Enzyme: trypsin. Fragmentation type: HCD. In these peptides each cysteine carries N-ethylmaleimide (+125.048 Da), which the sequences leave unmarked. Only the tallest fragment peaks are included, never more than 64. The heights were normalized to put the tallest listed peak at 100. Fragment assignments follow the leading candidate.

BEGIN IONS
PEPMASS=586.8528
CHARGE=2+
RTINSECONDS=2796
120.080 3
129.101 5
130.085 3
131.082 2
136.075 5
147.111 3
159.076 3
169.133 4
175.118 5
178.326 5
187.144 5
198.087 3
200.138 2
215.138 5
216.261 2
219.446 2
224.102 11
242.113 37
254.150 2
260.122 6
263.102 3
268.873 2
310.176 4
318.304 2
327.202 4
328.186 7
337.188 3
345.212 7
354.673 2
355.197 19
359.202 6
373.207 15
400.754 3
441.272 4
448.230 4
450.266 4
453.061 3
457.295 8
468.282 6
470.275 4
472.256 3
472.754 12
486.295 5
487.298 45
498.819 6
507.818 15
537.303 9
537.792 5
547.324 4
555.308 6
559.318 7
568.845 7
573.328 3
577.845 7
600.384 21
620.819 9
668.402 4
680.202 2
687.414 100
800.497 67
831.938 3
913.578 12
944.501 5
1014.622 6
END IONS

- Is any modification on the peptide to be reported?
  No, none.

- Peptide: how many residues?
  Number of residues: 11.

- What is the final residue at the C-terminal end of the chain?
  Lysine (K).

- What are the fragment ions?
  147.11: y1+, 487.30: y4+, 600.38: y5+, 687.41: y6+, 800.50: y7+, 400.75: y7++, 913.58: y8+, 457.30: y8++, 1014.62: y9+, 507.82: y9++, 159.08: b2+, 260.12: b3+, 373.21: b4+, 486.30: b5+, 573.33: b6+, 129.10: y1-H2O+, 130.09: y1-NH3+, 470.28: y4-NH3+, 498.82: y9-H2O++, 242.11: b3-H2O+, 355.20: b4-H2O+, 468.28: b5-H2O+, 555.31: b6-H2O+, 668.40: b7-H2O+, 131.08: a2+, 345.21: a4+, 577.85: parent-H2O++, 187.14: int. TL-CO, 215.14: int. TL

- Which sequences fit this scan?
  GTTLLSLPSRK, probability 0.99

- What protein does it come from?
  Proteophosphoglycan 5 (FGENESH: predicted gene_5.187, A0A0K3CHW7, Rhodotorula toruloides), residues 289 to 299 (not unique: other genes encoding it, 2).

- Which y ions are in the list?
  y1, y4, y5, y6, y7, y8 and y9.

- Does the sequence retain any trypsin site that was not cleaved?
  Number missed: 1, directly after R10.

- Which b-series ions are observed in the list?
  b2, b3, b4, b5 and b6.